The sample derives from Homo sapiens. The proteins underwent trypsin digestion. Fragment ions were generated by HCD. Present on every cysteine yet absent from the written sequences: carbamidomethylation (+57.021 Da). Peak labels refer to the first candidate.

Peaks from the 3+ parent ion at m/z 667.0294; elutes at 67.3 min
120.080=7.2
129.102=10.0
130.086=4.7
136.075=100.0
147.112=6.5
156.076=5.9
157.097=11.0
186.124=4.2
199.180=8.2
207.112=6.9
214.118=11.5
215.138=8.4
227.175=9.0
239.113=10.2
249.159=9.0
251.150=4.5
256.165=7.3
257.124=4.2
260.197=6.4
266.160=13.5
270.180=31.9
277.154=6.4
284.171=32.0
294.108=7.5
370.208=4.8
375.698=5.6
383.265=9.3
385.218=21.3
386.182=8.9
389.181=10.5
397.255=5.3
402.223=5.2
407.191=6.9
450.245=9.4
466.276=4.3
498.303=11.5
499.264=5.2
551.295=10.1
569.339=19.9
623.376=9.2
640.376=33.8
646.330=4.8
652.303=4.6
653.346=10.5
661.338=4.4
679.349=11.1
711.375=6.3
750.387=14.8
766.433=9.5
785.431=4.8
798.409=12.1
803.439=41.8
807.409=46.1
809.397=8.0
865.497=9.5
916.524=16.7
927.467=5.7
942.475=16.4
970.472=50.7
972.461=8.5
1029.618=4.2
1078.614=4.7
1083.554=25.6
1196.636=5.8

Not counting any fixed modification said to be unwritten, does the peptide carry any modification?
Yes, it has carbamylation on the N-terminus.

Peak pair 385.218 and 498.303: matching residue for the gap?
For a gap of 113.085, the match is leucine or isoleucine (L/I), with residue mass 113.084.

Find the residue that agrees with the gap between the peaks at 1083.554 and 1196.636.
The step is 113.082; leucine or isoleucine (L/I) has residue mass 113.084 and matches it.

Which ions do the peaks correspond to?
- y1 +K, 147.112
- y2 +H, 284.171
- y3 +T, 385.218
- y4 +L, 498.303
- y5 +A, 569.339
- y6 +A, 640.376
- y7 +Y, 803.439
- y7^2+, 402.223
- y8 +L, 916.524
- b2 +(carb)-GI, 214.118
- b4 +VH, 450.245
- b5 +T, 551.295
- b6 +Q, 679.349
- b7 +A, 750.387
- b7^2+, 375.698
- b8 +G, 807.409
- b9 +Y, 970.472
- b10 +L, 1083.554
- b11 +L, 1196.636
- y1-H2O, 129.102
- y1-NH3, 130.086
- y2-H2O, 266.160
- y7-H2O, 785.431
- b6-H2O, 661.338
- a2, 186.124
- a9, 942.475
- LL-CO internal, 199.180
- LT internal, 215.138
- LL internal, 227.175
- HT internal, 239.113
- YL-CO internal, 249.159
- AAL internal, 256.165
- QAG internal, 257.124
- YL internal, 277.154
- imm. Y, 136.075

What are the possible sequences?
(carb)-GIVHTQAGYLLYAALTHK
Conf.: 99%
Could also be: -

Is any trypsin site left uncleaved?
It has none.

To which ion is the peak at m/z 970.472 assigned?
m/z 970.472: b9, the first 9 residues (GIVHTQAGY), charge 1+.

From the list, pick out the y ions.
y1, y2, y3, y4, y5, y6, y7 and y8.

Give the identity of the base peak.
The ion at m/z 136.075 is imm. Y, corresponding to the immonium ion of tyrosine.